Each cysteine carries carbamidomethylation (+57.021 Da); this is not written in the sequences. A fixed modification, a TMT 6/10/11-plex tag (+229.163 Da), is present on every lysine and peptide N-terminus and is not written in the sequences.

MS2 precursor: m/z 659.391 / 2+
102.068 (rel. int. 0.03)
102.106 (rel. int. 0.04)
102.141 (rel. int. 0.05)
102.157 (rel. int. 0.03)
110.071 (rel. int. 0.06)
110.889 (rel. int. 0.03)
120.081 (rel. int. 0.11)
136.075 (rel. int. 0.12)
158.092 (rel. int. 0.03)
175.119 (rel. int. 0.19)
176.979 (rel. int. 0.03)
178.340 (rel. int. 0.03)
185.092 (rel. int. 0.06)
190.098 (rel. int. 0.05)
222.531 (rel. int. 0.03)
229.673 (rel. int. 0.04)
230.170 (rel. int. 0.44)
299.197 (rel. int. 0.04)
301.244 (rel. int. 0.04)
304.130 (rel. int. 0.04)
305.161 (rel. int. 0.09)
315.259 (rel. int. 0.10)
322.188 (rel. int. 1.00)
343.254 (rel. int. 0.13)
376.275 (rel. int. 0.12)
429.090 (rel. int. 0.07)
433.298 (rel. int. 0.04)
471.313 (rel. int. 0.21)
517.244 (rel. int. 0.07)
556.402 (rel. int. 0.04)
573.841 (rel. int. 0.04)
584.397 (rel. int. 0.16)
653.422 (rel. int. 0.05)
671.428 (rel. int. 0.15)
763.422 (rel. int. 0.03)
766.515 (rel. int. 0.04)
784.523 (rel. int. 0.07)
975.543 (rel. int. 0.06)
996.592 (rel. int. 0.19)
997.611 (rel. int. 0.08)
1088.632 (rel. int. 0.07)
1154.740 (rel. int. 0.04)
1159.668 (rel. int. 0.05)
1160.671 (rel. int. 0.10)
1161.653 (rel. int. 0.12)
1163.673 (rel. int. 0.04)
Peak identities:
y1+ 175.119
y2+ 322.188
b1+ 343.254
b2+ 471.313
b3+ 584.397
b4+ 671.428
b7+ 996.592
y1-NH3+ 158.092
y2-NH3+ 305.161
y4-NH3+ 517.244
b4-H2O+ 653.422
a1+ 315.259
a3+ 556.402
immonium F 120.081
tag ion 230.170
Interpretation: LQLSLPDFR
Posterior probability: 0.99
Lower-ranked matches: none in contention
Calculated mass: 1316.7655 Da; Backbone bonds with an ion: 6 of 8; From protein: Pescadillo homolog (Pes1, Q3B8N8); Species: Rattus norvegicus

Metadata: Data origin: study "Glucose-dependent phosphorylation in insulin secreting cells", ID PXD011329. Sample organism: Rattus norvegicus. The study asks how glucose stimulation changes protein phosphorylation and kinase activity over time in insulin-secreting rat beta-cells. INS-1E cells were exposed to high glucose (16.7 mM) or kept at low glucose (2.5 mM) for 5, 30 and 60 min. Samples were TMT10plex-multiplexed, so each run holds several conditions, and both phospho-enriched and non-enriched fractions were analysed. Experimental condition: strain: INS-1E; material: cell lysate; medium: Krebs-Ringer bicarbonate HEPES buffer; multiplexed conditions: high glucose 16.7 mM and low glucose 2.5 mM at 5, 30 and 60 min. Protease: trypsin. Spectra were acquired on LTQ Orbitrap Elite.